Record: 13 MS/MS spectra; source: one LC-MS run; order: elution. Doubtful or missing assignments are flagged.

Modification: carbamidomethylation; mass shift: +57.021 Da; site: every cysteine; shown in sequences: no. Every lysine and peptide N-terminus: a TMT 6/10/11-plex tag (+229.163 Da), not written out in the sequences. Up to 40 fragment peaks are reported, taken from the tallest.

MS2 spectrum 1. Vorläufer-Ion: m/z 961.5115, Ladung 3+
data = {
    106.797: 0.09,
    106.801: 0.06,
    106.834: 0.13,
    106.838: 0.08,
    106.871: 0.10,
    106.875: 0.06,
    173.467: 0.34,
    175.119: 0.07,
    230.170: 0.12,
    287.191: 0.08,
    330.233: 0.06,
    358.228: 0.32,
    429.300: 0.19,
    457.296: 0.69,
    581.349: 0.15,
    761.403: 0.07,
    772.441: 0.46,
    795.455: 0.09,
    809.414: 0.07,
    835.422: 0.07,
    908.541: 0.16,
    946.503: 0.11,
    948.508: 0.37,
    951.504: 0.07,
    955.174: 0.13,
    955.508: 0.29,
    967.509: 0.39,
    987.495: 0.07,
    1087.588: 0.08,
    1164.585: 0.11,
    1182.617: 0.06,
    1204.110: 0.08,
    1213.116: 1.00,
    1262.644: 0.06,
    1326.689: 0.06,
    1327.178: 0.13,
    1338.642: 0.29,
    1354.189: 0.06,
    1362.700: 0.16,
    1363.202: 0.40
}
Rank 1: GAVPPSGIPRPVADTSSDIGTSAVSASR isolated at M+1 (confidence 0.90)
Peaks accounted for:
175.119 → y1
835.422 → y9
948.508 → y10
1338.642 → y14
987.495 → y20(2+)
1164.585 → y24(2+)
1213.116 → y25(2+)
1262.644 → y26(2+)
287.191 → b1
358.228 → b2
457.296 → b3
795.455 → b7
908.541 → b8
581.349 → b10(2+)
772.441 → b14(2+)
967.509 → b18(2+)
1204.110 → y25-H2O(2+)
330.233 → a2
429.300 → a3
955.174 → precursor-H2O(3+)
955.508 → precursor-NH3(3+)
230.170 → cleaved tag

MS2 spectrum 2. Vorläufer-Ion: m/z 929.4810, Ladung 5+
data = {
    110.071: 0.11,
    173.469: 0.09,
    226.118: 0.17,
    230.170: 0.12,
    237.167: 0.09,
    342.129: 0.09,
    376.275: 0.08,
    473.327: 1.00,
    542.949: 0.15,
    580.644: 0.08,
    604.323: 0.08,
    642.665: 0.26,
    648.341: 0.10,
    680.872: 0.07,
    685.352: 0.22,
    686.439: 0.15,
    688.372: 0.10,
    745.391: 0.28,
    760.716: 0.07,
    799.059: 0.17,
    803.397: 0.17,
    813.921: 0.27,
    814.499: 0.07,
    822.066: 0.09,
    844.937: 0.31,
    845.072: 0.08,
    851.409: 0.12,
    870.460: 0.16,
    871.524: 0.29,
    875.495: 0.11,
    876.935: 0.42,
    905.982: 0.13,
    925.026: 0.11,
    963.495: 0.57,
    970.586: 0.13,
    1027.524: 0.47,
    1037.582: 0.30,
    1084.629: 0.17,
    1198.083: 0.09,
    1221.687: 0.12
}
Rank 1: IETDDAEKEHLADQPEDSSPQVNTTVLHNVGGAGGVPK isolated at M+1 (confidence 0.98)
Peaks accounted for:
376.275 → y1
473.327 → y2
237.167 → y2(2+)
686.439 → y5
814.499 → y7
871.524 → y8
970.586 → y9
1084.629 → y10
1221.687 → y11
875.495 → y16(2+)
925.026 → y17(2+)
1037.582 → y19(2+)
688.372 → b4
803.397 → b5
680.872 → b8(2+)
745.391 → b9(2+)
813.921 → b10(2+)
542.949 → b10(3+)
870.460 → b11(2+)
580.644 → b11(3+)
905.982 → b12(2+)
604.323 → b12(3+)
963.495 → b13(2+)
642.665 → b13(3+)
1027.524 → b14(2+)
685.352 → b14(3+)
760.716 → b16(3+)
1198.083 → b17(2+)
799.059 → b17(3+)
226.118 → QP internal
342.129 → PED internal
110.071 → H immonium
230.170 → cleaved tag

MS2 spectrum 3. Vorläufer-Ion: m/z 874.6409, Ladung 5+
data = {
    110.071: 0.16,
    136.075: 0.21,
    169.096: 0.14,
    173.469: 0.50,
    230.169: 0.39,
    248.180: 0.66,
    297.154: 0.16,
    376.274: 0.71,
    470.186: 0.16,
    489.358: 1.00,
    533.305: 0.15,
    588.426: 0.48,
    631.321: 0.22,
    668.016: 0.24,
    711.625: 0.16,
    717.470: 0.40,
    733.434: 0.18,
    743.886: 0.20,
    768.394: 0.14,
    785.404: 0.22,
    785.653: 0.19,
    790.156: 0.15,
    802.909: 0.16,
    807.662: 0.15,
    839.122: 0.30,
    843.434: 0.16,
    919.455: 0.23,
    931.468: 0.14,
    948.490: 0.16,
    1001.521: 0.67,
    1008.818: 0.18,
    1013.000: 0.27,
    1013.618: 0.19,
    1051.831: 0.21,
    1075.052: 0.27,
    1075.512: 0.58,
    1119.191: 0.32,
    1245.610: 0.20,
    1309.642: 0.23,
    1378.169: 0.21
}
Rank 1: KADKYGDEYEDFPEDQHPGDEAMPAQEVLK isolated at M+1 (confidence 0.90)
Peaks accounted for:
376.274 → y1
489.358 → y2
588.426 → y3
717.470 → y4
1013.618 → y7
733.434 → b7(2+)
1001.521 → b11(2+)
668.016 → b11(3+)
1075.052 → b12(2+)
1245.610 → b15(2+)
1309.642 → b16(2+)
1378.169 → b17(2+)
1008.818 → b20(3+)
1051.831 → b21(3+)
1075.512 → b22(3+)
1119.191 → b23(3+)
931.468 → y15-NH3(2+)
169.096 → PA internal
297.154 → PAQ internal
470.186 → PEDQ internal
110.071 → H immonium
136.075 → Y immonium
230.169 → cleaved tag

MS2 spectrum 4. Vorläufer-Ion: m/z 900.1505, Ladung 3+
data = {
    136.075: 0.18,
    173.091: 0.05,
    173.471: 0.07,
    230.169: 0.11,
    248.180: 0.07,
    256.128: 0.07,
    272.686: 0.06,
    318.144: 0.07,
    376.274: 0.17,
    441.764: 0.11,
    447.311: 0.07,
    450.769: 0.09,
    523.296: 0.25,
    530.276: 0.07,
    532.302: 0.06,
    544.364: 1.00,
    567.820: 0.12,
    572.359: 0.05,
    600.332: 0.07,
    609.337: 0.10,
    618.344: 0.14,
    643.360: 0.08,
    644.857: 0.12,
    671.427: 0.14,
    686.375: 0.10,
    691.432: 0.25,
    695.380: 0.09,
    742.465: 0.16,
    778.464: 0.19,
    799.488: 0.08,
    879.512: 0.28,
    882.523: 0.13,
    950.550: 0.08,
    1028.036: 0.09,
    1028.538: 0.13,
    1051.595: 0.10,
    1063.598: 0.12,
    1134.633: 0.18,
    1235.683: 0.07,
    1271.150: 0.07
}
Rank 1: GENIPPSDEEKEQILWQAR isolated at M+1 (confidence 0.60) or something unlisted (confidence 0.40)
Peaks accounted for:
1028.036 → y15(2+)
530.276 → b3
643.360 → b4
230.169 → cleaved tag
1028.538 → y15(2+) iso1

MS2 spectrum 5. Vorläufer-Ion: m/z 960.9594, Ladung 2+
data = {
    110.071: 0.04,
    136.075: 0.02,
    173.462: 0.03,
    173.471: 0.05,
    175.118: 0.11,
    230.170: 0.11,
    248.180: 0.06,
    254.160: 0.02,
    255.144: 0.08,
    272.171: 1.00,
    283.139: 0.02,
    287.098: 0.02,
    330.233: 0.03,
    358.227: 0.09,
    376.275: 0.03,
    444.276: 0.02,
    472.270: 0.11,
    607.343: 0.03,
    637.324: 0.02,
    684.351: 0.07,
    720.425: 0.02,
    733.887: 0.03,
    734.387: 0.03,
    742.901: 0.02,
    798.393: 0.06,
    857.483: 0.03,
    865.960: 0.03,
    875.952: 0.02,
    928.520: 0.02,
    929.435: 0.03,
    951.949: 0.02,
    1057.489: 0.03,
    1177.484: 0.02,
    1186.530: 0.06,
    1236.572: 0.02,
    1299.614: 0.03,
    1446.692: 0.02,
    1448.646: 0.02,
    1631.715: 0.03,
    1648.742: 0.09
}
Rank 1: QNPN(+0.98)NMQELFSDPR isolated at M+1 (confidence 0.60) or something unlisted (confidence 0.40)
Peaks accounted for:
175.118 → y1
272.171 → y2
734.387 → y6
1236.572 → y10
1448.646 → y12
358.227 → b1
472.270 → b2
684.351 → b4
798.393 → b5
929.435 → b6
1057.489 → b7
1186.530 → b8
1299.614 → b9
1446.692 → b10
1648.742 → b12
254.160 → y2-H2O
255.144 → y2-NH3
1631.715 → b12-NH3
330.233 → a1
444.276 → a2
951.949 → precursor-NH3(2+)
230.170 → cleaved tag

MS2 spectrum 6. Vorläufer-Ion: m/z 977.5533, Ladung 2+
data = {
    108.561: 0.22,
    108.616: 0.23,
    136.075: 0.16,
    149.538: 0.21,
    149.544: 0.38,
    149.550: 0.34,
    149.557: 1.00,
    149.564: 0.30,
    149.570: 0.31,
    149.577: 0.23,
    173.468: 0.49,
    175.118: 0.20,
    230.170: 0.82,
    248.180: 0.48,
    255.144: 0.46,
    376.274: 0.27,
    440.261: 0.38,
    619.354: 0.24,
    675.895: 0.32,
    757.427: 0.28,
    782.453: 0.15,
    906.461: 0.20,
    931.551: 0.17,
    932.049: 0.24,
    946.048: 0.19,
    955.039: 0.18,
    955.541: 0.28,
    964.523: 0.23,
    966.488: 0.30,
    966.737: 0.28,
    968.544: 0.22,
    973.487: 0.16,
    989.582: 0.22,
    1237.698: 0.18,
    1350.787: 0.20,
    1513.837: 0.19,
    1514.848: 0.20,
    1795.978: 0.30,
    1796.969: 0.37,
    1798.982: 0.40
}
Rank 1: CKLEFTIYPAPR isolated at M+1 (confidence 0.99)
Peaks accounted for:
175.118 → y1
440.261 → y4
964.523 → y8
782.453 → y11(2+)
989.582 → b4
1237.698 → b6
619.354 → b6(2+)
1350.787 → b7
675.895 → b7(2+)
1513.837 → b8
757.427 → b8(2+)
255.144 → y2-NH3
968.544 → precursor-NH3(2+)
136.075 → Y immonium
230.170 → cleaved tag
1514.848 → b8 iso1

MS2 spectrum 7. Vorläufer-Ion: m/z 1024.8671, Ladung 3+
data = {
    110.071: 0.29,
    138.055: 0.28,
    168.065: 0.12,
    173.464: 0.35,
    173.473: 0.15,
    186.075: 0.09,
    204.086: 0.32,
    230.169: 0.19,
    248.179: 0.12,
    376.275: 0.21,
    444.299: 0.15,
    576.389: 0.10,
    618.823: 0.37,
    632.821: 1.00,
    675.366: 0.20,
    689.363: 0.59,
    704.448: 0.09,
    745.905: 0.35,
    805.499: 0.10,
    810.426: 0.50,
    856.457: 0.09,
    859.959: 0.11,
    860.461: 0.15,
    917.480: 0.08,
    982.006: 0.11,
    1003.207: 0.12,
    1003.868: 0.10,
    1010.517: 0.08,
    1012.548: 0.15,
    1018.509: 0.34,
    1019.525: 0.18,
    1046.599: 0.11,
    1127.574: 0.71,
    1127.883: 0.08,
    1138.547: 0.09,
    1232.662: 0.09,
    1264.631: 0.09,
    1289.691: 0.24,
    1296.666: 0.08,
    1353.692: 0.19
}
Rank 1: LTPGEEGVDHIIEVGGEGTM(+15.99)TQSLK isolated at M+1 (confidence 0.99)
Peaks accounted for:
376.275 → y1
576.389 → y3
704.448 → y4
805.499 → y5
1296.666 → y10
1353.692 → y11
444.299 → b2
856.457 → b6
1012.548 → b8
1127.574 → b9
1264.631 → b10
632.821 → b10(2+)
689.363 → b11(2+)
745.905 → b12(2+)
810.426 → b13(2+)
859.959 → b14(2+)
1046.599 → y8-CH4SO
1232.662 → y10-CH4SO
1289.691 → y11-CH4SO
1003.207 → precursor-CH4SO(3+)
110.071 → H immonium
230.169 → cleaved tag
860.461 → b14(2+) iso1

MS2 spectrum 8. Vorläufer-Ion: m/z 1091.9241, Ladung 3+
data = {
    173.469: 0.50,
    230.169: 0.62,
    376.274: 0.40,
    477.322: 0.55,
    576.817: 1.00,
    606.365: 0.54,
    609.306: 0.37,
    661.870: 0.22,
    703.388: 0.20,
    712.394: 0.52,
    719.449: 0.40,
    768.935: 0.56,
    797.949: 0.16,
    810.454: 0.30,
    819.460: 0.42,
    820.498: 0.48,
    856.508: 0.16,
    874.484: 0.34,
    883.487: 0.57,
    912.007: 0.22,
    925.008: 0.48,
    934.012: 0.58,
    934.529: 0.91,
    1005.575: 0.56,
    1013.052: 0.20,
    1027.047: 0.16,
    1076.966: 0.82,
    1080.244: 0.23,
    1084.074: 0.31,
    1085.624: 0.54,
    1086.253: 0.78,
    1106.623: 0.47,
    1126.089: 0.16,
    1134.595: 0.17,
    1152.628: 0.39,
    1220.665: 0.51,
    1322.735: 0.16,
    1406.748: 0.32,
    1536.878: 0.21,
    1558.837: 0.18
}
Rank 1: YTDKAN(+0.98)GLTLTQTWNTANTLETK isolated at M+1 (confidence 0.90)
Peaks accounted for:
376.274 → y1
477.322 → y2
606.365 → y3
719.449 → y4
820.498 → y5
1005.575 → y7
1106.623 → y8
1220.665 → y9
1406.748 → y10
609.306 → b3
1152.628 → b6
576.817 → b6(2+)
1322.735 → b8
661.870 → b8(2+)
712.394 → b9(2+)
768.935 → b10(2+)
819.460 → b11(2+)
883.487 → b12(2+)
934.012 → b13(2+)
1027.047 → b14(2+)
1084.074 → b15(2+)
1134.595 → b16(2+)
703.388 → b9-H2O(2+)
810.454 → b11-H2O(2+)
874.484 → b12-H2O(2+)
925.008 → b13-H2O(2+)
1126.089 → b16-NH3(2+)
230.169 → cleaved tag

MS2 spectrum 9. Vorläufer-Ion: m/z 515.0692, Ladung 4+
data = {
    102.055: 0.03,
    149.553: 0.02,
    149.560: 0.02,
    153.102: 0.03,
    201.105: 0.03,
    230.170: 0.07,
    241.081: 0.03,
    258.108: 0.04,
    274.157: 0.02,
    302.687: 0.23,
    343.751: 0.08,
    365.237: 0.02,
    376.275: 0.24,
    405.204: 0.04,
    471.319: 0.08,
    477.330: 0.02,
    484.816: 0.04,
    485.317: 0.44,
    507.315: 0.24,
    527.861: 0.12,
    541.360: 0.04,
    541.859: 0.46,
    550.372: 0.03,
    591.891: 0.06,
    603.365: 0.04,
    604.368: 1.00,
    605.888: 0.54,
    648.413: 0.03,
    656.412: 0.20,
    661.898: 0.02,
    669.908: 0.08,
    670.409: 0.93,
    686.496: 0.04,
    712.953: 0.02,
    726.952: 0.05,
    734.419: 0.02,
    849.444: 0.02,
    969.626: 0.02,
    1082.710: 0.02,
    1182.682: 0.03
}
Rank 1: VKPWIQEIPMK isolated at M+1 (confidence 0.99)
Peaks accounted for:
376.275 → y1
507.315 → y2
604.368 → y3
302.687 → y3(2+)
686.496 → b2
343.751 → b2(2+)
969.626 → b4
485.317 → b4(2+)
1082.710 → b5
541.859 → b5(2+)
605.888 → b6(2+)
670.409 → b7(2+)
726.952 → b8(2+)
661.898 → b7-NH3(2+)
258.108 → QE internal
102.055 → E immonium
230.170 → cleaved tag

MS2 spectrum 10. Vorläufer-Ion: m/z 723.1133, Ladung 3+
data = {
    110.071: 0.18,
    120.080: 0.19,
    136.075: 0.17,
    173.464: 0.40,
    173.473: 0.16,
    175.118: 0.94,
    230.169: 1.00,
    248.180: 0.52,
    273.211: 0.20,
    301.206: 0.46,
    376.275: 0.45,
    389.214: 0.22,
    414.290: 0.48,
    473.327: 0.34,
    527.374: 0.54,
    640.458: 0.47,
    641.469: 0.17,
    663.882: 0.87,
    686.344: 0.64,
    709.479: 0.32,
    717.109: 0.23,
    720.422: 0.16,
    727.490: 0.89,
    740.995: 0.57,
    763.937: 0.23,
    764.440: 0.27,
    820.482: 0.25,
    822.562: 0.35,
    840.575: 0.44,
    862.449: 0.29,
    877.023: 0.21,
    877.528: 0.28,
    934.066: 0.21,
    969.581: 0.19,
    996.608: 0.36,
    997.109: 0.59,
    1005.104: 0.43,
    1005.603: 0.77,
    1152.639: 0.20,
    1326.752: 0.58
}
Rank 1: AILLSLPSVKPAEVDR isolated at M+1 (confidence 0.99)
Peaks accounted for:
175.118 → y1
389.214 → y3
686.344 → y6
1326.752 → y10
663.882 → y10(2+)
720.422 → y11(2+)
763.937 → y12(2+)
820.482 → y13(2+)
877.023 → y14(2+)
301.206 → b1
414.290 → b2
527.374 → b3
640.458 → b4
727.490 → b5
840.575 → b6
740.995 → b10(2+)
996.608 → b15(2+)
709.479 → b5-H2O
822.562 → b6-H2O
273.211 → a1
717.109 → precursor-NH3(3+)
230.169 → cleaved tag
764.440 → y12(2+) iso1
877.528 → y14(2+) iso1
997.109 → b15(2+) iso1

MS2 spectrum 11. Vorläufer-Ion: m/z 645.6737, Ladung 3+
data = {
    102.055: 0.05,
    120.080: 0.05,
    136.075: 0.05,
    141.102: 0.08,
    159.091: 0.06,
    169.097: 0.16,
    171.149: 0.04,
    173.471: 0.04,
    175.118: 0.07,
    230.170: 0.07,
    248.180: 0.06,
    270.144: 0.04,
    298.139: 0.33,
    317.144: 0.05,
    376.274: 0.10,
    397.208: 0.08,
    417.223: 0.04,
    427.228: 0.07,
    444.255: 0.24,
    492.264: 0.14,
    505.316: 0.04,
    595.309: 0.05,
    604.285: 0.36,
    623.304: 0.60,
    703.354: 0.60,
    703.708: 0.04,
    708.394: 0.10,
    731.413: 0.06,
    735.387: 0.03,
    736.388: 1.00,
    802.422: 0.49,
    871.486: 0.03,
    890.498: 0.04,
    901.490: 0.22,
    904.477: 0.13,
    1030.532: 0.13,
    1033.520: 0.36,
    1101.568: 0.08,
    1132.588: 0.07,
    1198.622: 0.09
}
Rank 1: DFMIPAEVVVCPTAR isolated at M+1 (confidence 0.99)
Peaks accounted for:
175.118 → y1
444.255 → y4
604.285 → y5
703.354 → y6
802.422 → y7
901.490 → y8
1030.532 → y9
1101.568 → y10
1198.622 → y11
492.264 → b2
623.304 → b3
736.388 → b4
904.477 → b6
1033.520 → b7
1132.588 → b8
427.228 → y4-NH3
595.309 → a3
708.394 → a4
141.102 → PA-CO internal
169.097 → PA internal
270.144 → PTA internal
298.139 → PAE internal
397.208 → PAEV internal
102.055 → E immonium
120.080 → F immonium
230.170 → cleaved tag

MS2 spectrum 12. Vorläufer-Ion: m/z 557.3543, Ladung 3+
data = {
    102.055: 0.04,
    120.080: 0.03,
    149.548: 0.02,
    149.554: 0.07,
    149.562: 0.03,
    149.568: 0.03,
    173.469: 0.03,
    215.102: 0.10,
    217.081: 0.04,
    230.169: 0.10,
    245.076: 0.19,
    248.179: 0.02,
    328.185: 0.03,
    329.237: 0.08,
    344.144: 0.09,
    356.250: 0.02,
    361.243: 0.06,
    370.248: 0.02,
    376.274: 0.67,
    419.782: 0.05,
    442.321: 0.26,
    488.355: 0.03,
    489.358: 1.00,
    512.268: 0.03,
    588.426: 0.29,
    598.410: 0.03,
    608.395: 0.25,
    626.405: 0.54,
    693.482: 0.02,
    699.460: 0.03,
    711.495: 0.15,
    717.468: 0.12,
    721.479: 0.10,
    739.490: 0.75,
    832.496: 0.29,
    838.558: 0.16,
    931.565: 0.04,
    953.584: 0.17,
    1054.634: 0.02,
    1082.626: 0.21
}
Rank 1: VLPSIVN(+0.98)EVLK (confidence 0.99)
Peaks accounted for:
376.274 → y1
489.358 → y2
588.426 → y3
717.468 → y4
832.496 → y5
931.565 → y6
329.237 → b1
442.321 → b2
626.405 → b4
739.490 → b5
838.558 → b6
953.584 → b7
1082.626 → b8
699.460 → y4-H2O
608.395 → b4-H2O
721.479 → b5-H2O
598.410 → a4
711.495 → a5
1054.634 → a8
215.102 → VN(+0.98) internal
217.081 → N(+0.98)E-CO internal
245.076 → N(+0.98)E internal
328.185 → IVN(+0.98) internal
344.144 → VN(+0.98)E internal
512.268 → PSIVN(+0.98) internal
102.055 → E immonium
230.169 → cleaved tag

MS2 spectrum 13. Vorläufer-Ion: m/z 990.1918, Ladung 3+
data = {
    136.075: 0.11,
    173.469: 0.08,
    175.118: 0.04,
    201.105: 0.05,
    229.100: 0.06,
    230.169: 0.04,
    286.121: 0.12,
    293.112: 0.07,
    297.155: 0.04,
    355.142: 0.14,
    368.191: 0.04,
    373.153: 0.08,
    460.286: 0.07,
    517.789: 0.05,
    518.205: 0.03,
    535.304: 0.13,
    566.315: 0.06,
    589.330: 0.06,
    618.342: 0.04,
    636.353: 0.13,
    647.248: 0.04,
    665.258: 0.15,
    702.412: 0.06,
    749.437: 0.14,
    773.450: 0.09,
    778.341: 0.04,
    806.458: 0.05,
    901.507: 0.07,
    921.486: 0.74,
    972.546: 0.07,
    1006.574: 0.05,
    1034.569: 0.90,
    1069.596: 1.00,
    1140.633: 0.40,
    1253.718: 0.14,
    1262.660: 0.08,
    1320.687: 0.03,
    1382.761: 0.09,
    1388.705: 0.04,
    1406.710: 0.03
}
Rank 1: SAFTIGDLPM(+15.99)GSYEIAPAQALETAIR isolated at M+1 (confidence 0.90)
Peaks accounted for:
175.118 → y1
460.286 → y4
589.330 → y5
702.412 → y6
773.450 → y7
901.507 → y8
972.546 → y9
1069.596 → y10
1140.633 → y11
1253.718 → y12
1382.761 → y13
535.304 → b3
636.353 → b4
749.437 → b5
806.458 → b6
921.486 → b7
1034.569 → b8
618.342 → b4-H2O
1006.574 → a8
293.112 → YE internal
297.155 → PAQ internal
368.191 → APAQ internal
136.075 → Y immonium
230.169 → cleaved tag

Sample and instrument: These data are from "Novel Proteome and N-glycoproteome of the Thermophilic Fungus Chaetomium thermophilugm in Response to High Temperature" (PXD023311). The biological material was derived from Thermochaetoides thermophila. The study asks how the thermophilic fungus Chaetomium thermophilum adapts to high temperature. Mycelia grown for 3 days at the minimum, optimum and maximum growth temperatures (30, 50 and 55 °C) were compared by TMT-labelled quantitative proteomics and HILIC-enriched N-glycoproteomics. Conditions of this sample: strain: CGMCC 3.17990; material: mycelium; medium: CCM medium; time: 3 days growth; temperature: 30, 50 and 55 °C mixed in one TMT set; fraction: 8. Protein digestion was performed with trypsin. Run on Q Exactive Plus, fragmented with HCD.